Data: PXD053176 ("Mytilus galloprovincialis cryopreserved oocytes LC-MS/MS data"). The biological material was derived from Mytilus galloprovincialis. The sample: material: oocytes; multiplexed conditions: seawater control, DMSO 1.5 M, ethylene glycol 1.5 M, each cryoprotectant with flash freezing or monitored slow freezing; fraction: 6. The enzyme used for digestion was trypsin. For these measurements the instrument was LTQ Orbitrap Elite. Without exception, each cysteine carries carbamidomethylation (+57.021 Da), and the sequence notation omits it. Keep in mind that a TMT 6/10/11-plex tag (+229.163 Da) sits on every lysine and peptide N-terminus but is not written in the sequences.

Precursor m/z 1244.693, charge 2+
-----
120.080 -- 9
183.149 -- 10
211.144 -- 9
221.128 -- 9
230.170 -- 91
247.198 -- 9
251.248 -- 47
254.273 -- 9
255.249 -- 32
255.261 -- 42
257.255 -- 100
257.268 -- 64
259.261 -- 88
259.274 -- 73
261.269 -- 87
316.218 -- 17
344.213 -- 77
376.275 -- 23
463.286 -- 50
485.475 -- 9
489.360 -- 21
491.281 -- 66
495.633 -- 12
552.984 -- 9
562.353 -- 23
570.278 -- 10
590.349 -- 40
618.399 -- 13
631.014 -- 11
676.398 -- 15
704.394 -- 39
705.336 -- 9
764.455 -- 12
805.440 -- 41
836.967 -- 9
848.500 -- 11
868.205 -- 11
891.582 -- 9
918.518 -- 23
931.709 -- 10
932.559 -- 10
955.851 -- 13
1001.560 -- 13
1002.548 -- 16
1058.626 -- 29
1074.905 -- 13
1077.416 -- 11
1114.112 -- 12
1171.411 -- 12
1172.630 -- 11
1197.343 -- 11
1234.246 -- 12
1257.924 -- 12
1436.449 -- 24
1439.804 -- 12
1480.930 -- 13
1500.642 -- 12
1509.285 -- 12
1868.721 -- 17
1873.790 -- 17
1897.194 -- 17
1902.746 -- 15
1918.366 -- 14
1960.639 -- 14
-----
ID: NFVNTLTFYTPITEELK
Reliability: confident, 99%
Lower-ranked matches: none in contention
Modifications: only the fixed ones
Formula: C111[13C]8H184N22[15N]2O33
Intensity explained: 39%
Bonds covered: 11 of 16
Species: Mytilus galloprovincialis
Observed mass: 2487.371 Da
Order not shown by the fragments: T7-T10, P11-I12, T13-E14
Peak annotations:
376.275,y1
489.360,y2
618.399,y3
848.500,y5
1058.626,y7
344.213,b1
491.281,b2
590.349,b3
704.394,b4
805.440,b5
918.518,b6
1001.560,b7-H2O
1002.548,b7-NH3
316.218,a1
463.286,a2
562.353,a3
676.398,a4
570.278,int(PITEE)
120.080,imm F
230.170,tag ion